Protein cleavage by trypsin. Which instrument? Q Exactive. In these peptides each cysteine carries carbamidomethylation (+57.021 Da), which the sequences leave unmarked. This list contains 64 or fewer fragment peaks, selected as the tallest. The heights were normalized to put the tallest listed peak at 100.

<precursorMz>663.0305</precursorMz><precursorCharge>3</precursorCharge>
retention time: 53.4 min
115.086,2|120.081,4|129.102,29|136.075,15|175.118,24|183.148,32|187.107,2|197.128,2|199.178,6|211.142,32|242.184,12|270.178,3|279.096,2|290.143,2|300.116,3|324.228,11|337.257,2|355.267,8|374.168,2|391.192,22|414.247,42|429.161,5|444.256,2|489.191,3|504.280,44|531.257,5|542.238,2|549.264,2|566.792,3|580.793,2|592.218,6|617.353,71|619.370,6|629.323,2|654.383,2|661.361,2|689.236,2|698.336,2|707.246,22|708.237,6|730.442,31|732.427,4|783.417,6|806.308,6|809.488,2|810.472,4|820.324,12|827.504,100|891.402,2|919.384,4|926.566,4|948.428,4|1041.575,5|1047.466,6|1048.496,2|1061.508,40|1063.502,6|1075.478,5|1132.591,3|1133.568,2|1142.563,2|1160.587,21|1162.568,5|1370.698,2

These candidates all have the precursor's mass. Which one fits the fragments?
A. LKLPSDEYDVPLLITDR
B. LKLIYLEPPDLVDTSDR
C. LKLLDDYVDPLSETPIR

Best fit: A
The b and y ions that match come to 21 for A, 4 for B and 3 for C.

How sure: 0.99
Ions assigned: 175.118 -> y1, 290.143 -> y2, 391.192 -> y3, 504.280 -> y4, 617.353 -> y5, 730.442 -> y6, 827.504 -> y7, 414.247 -> y7 2+, 926.566 -> y8, 1041.575 -> y9, 242.184 -> b2, 355.267 -> b3, 270.178 -> b5 2+, 654.383 -> b6, 783.417 -> b7, 1061.508 -> b9, 531.257 -> b9 2+, 1160.587 -> b10, 580.793 -> b10 2+, 629.323 -> b11 2+, 1370.698 -> b12, 374.168 -> y3-NH3, 809.488 -> y7-H2O, 810.472 -> y7-NH3, 337.257 -> b3-H2O, 1142.563 -> b10-H2O, 183.148 -> internal LP-CO, 197.128 -> internal VP, 211.142 -> internal LP, 279.096 -> internal YD, 300.116 -> internal PSD, 324.228 -> internal PLL, 429.161 -> internal PSDE, 592.218 -> internal PSDEY, 707.246 -> internal PSDEYD, 136.075 -> imm. Y